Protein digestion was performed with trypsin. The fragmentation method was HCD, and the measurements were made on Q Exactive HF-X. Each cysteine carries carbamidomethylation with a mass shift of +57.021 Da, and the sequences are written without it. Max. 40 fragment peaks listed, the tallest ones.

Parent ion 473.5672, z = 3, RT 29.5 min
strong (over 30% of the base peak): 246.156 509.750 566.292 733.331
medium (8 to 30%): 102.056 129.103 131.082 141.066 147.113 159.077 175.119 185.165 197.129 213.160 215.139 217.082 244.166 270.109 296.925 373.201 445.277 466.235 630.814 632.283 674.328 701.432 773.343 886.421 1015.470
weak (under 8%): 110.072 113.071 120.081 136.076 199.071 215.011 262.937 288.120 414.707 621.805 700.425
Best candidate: ASEISADRVEDAR
Match confidence: 0.99
Other candidates: n/a
Theoretical neutral mass: 1417.6797 Da
Intensity explained: 57%
Order not fixed by the main ion series: A6-D7, R8-D11
Peak annotations: 102.056 -> imm(E); 131.082 -> a2; 141.066 -> b2-H2O; 159.077 -> b2; 175.119 -> y1; 199.071 -> SE-H2O internal; 217.082 -> SE internal; 246.156 -> y2; 270.109 -> b3-H2O; 288.120 -> b3; 373.201 -> y6(2+); 466.235 -> y8(2+); 509.750 -> y9(2+); 566.292 -> y10(2+); 621.805 -> y11-H2O(2+); 630.814 -> y11(2+); 674.328 -> y12(2+)